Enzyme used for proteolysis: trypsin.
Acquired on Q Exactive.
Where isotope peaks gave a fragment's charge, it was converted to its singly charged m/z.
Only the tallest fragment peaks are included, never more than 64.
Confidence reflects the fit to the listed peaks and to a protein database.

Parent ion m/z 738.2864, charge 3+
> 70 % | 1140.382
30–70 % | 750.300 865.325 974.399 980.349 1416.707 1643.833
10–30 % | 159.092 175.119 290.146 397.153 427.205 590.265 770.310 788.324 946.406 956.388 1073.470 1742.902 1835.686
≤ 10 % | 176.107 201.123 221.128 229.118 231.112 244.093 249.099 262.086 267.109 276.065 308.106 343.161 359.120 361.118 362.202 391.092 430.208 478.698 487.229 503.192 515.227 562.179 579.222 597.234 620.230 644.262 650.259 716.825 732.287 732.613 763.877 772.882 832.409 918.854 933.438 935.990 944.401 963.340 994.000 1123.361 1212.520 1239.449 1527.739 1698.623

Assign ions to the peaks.
175.119 -> y1, 290.146 -> y2, 427.205 -> y3, 590.265 -> y4, 750.300 -> y5, 865.325 -> y6, 980.349 -> y7, 1140.382 -> y8, 1239.449 -> y9, 620.230 -> y9^2, 1698.623 -> y13, 1835.686 -> y14, 515.227 -> b4, 644.262 -> b5, 788.324 -> b7, 974.399 -> b8, 1073.470 -> b9, 732.287 -> b12^2, 1123.361 -> y8-NH3, 562.179 -> y8-NH3^2, 231.112 -> b2-H2O, 770.310 -> b7-H2O, 956.388 -> b8-H2O, 478.698 -> b8-H2O^2, 221.128 -> a2, 487.229 -> a4, 946.406 -> a8, 732.613 -> precursor-NH3^3, 249.099 -> internal EH-H2O, 267.109 -> internal EH, 276.065 -> internal C[Carbamidomethyl]D, 391.092 -> internal C[Carbamidomethyl]DD, 430.208 -> internal GSWV, 159.092 -> Imm-W

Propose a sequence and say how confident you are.
FTEHEGSWVC[Carbamidomethyl]DDC[Carbamidomethyl]YHDR
Confidence: near certain, 99%

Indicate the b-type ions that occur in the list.
b4, b5, b7, b8, b9 and b12.

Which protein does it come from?
LIM zinc-binding domain-containing protein (NEMVEDRAFT_v1g127058, A7SQ31), residues 88 to 104.